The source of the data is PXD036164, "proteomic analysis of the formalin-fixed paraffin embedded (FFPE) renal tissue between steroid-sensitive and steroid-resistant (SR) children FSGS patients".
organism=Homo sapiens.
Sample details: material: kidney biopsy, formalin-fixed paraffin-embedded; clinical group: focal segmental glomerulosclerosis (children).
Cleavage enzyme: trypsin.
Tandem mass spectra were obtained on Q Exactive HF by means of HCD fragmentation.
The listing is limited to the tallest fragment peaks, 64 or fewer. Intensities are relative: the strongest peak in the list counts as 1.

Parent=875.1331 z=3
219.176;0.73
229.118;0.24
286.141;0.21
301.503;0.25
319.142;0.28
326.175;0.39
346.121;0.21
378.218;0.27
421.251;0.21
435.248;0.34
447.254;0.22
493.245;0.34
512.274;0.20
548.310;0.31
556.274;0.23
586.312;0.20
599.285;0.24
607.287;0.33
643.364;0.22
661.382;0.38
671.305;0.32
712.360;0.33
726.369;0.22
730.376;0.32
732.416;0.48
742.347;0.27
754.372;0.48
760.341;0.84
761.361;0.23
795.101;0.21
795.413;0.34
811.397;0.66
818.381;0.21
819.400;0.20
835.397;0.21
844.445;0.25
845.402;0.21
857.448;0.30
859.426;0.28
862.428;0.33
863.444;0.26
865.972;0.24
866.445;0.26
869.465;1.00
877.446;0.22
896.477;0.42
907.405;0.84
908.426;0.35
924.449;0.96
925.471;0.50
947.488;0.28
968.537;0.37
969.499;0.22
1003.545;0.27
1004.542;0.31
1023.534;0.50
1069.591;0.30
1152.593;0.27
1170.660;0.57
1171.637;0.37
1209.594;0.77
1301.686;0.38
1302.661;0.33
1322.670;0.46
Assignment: (fo)-VIHDNFGIVEGLMTTVHAITATQK
P(correct): 55%
Lower-ranked matches: something unlisted, probability 45%
Peaks accounted for:
219.176;0.73 ?
229.118;0.24 ?
286.141;0.21 internal VEG
301.503;0.25 ?
319.142;0.28 internal NFG
326.175;0.39 ?
346.121;0.21 ?
378.218;0.27 b3
421.251;0.21 ?
435.248;0.34 y8 2+
447.254;0.22 y4
493.245;0.34 b4
512.274;0.20 b9 2+
548.310;0.31 y5
556.274;0.23 ?
586.312;0.20 ?
599.285;0.24 ?
607.287;0.33 b5
643.364;0.22 ?
661.382;0.38 y6
671.305;0.32 ?
712.360;0.33 ?
726.369;0.22 ?
730.376;0.32 ?
732.416;0.48 y7
742.347;0.27 ?
754.372;0.48 ?
760.341;0.84 ?
761.361;0.23 ?
795.101;0.21 ?
795.413;0.34 ?
811.397;0.66 ?
818.381;0.21 ?
819.400;0.20 b15-H2O 2+
835.397;0.21 ?
844.445;0.25 ?
845.402;0.21 ?
857.448;0.30 ?
859.426;0.28 ?
862.428;0.33 ?
863.444;0.26 ?
865.972;0.24 ?
866.445;0.26 ?
869.465;1.00 ?
877.446;0.22 ?
896.477;0.42 ?
907.405;0.84 ?
908.426;0.35 ?
924.449;0.96 b8
925.471;0.50 ?
947.488;0.28 ?
968.537;0.37 y9
969.499;0.22 ?
1003.545;0.27 ?
1004.542;0.31 ?
1023.534;0.50 b9
1069.591;0.30 y10
1152.593;0.27 ?
1170.660;0.57 y11
1171.637;0.37 ?
1209.594;0.77 b11
1301.686;0.38 y12
1302.661;0.33 ?
1322.670;0.46 b12